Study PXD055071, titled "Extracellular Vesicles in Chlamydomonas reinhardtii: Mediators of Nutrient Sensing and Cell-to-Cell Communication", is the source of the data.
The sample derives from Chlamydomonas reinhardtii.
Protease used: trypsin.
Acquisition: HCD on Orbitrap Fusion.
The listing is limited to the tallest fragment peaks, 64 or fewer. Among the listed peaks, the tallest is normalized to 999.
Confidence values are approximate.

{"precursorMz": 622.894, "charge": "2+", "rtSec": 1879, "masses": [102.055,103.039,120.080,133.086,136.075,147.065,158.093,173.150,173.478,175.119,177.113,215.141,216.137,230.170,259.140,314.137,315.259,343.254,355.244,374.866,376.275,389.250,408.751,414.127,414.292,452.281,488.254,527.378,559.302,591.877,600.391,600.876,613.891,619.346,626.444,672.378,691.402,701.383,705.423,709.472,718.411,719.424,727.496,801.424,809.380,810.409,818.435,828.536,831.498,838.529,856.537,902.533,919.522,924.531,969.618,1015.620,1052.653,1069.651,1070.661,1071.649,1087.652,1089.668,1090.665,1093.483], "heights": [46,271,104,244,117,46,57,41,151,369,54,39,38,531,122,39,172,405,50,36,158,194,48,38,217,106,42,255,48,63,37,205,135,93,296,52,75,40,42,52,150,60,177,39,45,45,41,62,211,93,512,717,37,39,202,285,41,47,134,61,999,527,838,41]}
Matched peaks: 175.119 [y1], 389.250 [y3], 619.346 [y5], 718.411 [y6], 831.498 [y7], 902.533 [y8], 343.254 [b1], 414.292 [b2], 527.378 [b3], 626.444 [b4], 727.496 [b5], 856.537 [b6], 969.618 [b7], 1070.661 [b8], 158.093 [y1-NH3], 259.140 [y2-NH3], 701.383 [y6-NH3], 709.472 [b5-H2O], 838.529 [b6-H2O], 1052.653 [b8-H2O], 315.259 [a1], 828.536 [a6], 613.891 [p-H2O²⁺], 215.141 [int. LT], 102.055 [Imm-E], 230.170 [whole tag]
Candidates, best first:
  [+229.1629]-LALVTELTR: confident
Modified residues: a TMT 6/10/11-plex tag on the N-terminus
Molecular formula: C53[13C]4H102N13[15N]O16
Calculated mass: 1243.7703 Da
Backbone bonds with an ion: 8 of 8
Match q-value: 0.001
Protein match: GB1/RHD3-type G domain-containing protein (CHLRE_16g676200v5, A0A2K3CVD6)
Position in protein: 204-212
Organism: Chlamydomonas reinhardtii
Precursor neutral mass: 1243.773 Da
Order taken from the database: none